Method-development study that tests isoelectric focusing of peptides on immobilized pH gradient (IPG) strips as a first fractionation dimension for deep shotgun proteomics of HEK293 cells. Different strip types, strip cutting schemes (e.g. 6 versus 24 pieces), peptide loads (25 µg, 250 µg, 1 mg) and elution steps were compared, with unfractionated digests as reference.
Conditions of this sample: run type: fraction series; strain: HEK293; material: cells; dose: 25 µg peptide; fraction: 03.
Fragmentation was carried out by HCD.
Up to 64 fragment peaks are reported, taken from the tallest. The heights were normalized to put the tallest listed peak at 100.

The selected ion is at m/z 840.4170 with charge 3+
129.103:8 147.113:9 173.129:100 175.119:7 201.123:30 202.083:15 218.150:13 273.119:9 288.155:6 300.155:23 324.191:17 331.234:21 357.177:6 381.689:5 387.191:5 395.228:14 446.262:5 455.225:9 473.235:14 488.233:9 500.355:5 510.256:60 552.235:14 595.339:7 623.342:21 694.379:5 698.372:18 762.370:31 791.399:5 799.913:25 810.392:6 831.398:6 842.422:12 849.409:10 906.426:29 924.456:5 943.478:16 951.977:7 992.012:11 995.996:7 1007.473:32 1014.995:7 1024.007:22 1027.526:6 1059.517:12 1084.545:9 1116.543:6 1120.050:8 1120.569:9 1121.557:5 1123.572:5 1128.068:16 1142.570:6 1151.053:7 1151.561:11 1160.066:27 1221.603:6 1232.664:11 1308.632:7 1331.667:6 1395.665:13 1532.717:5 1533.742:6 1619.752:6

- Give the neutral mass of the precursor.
  Take the m/z, subtract 1.00728, multiply what remains by 3, and you get 2518.229 Da.

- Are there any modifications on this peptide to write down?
  Yes. Modification(s): oxidation on M22.

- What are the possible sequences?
  SISNAGSGLLSHSSTLTGSPIM[Oxidation]EEK
Estimated probability: 0.99
Could also be: none

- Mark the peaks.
  - y1, 147.113
- y4, 552.235
- y6, 762.370
- y6++, 381.689
- y7, 849.409
- y8, 906.426
- y9, 1007.473
- y10, 1120.569
- y11, 1221.603
- y12, 1308.632
- y13, 1395.665
- y14, 1532.717
- y15, 1619.752
- y15++, 810.392
- y18++, 951.977
- y20++, 1024.007
- y21++, 1059.517
- y22++, 1116.543
- y23++, 1160.066
- b2, 201.123
- b3, 288.155
- b5, 473.235
- y1-H2O, 129.103
- y3-H2O, 387.191
- y4-CH4SO, 488.233
- y6-CH4SO, 698.372
- y7-H2O, 831.398
- y8-CH4SO, 842.422
- y9-CH4SO, 943.478
- y13-CH4SO, 1331.667
- y20-CH4SO++, 992.012
- y20-H2O++, 1014.995
- y21-CH4SO++, 1027.526
- y22-CH4SO++, 1084.545
- y23-CH4SO++, 1128.068
- y23-H2O++, 1151.053
- y23-NH3++, 1151.561
- b5-H2O, 455.225
- a2, 173.129
- int SN, 202.083
- int SNA, 273.119

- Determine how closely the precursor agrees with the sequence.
  Theoretical m/z 840.4146; mass error +2.8 ppm.

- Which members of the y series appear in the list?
  y1, y4, y6, y7, y8, y9, y10, y11, y12, y13, y14, y15, y18, y20, y21, y22 and y23.